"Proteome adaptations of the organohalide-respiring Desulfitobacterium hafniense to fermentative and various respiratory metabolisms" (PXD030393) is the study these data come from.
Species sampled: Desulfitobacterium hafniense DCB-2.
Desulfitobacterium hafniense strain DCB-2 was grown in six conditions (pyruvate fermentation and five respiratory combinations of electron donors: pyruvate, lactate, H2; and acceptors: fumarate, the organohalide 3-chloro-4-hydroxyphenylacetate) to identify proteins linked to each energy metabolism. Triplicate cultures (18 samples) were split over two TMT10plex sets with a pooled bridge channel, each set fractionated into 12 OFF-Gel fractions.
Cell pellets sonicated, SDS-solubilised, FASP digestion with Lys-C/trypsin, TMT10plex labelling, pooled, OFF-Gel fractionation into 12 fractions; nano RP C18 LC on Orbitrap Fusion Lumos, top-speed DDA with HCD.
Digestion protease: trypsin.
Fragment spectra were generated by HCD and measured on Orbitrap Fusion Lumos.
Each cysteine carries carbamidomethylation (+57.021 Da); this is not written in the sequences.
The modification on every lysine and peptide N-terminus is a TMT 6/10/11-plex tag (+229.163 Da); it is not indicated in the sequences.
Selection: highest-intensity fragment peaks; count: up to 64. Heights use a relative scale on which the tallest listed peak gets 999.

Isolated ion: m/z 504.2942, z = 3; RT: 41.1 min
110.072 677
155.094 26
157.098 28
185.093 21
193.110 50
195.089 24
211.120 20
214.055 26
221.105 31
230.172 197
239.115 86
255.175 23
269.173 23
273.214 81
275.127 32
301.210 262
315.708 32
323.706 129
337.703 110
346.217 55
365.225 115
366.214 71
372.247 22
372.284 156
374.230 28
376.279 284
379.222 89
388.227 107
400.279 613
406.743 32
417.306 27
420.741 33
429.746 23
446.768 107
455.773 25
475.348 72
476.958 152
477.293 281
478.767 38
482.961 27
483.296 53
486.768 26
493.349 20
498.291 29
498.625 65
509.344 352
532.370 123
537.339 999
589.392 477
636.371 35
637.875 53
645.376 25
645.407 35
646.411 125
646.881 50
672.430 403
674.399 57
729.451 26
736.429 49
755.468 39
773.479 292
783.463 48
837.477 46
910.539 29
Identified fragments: b3 537.339, immonium H 110.072, b2 400.279, y4 589.392, y5-CH4SO 672.430, a3 509.344, y6-CH4SO 773.479, y1 376.279, b1 301.210, cleaved tag 230.172, a2 372.284, y3 532.370, b4^2 337.703, b5^2 388.227, b5-H2O^2 379.222, int HT 239.115, a1 273.214, y2 475.348, b4 674.399, y5 736.429, y6 837.477, y7-H2O^2 478.767, int HH 275.127, int HT-H2O 221.105, y7-CH4SO 910.539, p-H2O^3 498.291, int GV 157.098, p-CH4SO^3 482.961, b3^2 269.173, int HT-CO 211.120
Peptide candidates:
1. AVHHTM[Oxidation]GGVK [secure]
Cleavages seen: 9 of 9; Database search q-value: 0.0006; Neutral mass: 1509.861 Da; Termini: one end was not made by the enzyme